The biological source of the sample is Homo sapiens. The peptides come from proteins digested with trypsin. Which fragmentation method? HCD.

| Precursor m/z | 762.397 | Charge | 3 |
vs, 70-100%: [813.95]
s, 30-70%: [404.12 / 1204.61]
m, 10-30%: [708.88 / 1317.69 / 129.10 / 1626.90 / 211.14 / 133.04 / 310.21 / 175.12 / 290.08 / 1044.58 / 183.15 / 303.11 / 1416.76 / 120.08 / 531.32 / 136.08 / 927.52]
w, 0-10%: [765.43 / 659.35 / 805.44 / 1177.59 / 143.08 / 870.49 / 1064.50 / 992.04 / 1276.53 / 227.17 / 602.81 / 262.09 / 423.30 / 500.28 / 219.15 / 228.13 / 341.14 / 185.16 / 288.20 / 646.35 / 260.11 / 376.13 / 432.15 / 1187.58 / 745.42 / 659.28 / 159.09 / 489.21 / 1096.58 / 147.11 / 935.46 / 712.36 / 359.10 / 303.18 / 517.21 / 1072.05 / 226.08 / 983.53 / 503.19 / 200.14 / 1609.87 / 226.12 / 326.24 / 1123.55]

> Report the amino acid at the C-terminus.
R, arginine.

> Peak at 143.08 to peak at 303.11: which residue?
Delta = 160.03; match: cysteine (C) with carbamidomethylation (residue mass 160.03).

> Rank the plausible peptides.
[Carbamyl]-VC[Carbamidomethyl]ENIPIVLC[Carbamidomethyl]GNKVDIKDR, 99%

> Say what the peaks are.
Imm-C(cam) at 133.04, b1 at 143.08, y1 at 175.12, int. IP-CO at 183.15, int. NI-CO at 200.14, int. IP at 211.14, int. NI at 228.13, int. C[Carbamidomethyl]E-CO at 262.09, int. C[Carbamidomethyl]E at 290.08, b2 at 303.11, int. PIV at 310.21, int. IVL at 326.24, int. C[Carbamidomethyl]EN at 404.12, int. IPIV at 423.30, b3 at 432.15, int. C[Carbamidomethyl]ENI at 517.21, y4 at 531.32, y10^2 at 602.81, y5 at 646.35, b5 at 659.28, y11^2 at 659.35, y12^2 at 708.88, y6 at 745.42, y13^2 at 765.43, y14-NH3^2 at 805.44, y14^2 at 813.95, y15^2 at 870.49, y16^2 at 927.52, y17-NH3^2 at 983.53, y17^2 at 992.04, y9 at 1044.58, y18^2 at 1072.05, y10-NH3 at 1187.58, y10 at 1204.61, y11 at 1317.69, y12 at 1416.76, y14-NH3 at 1609.87, y14 at 1626.90

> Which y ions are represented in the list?
y1, y4, y5, y6, y9, y10, y11, y12, y13, y14, y15, y16, y17 and y18.

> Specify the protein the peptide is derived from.
GTP-binding nuclear protein Ran (RAN, P62826), residues 111 to 129.

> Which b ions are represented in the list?
b1, b2, b3 and b5.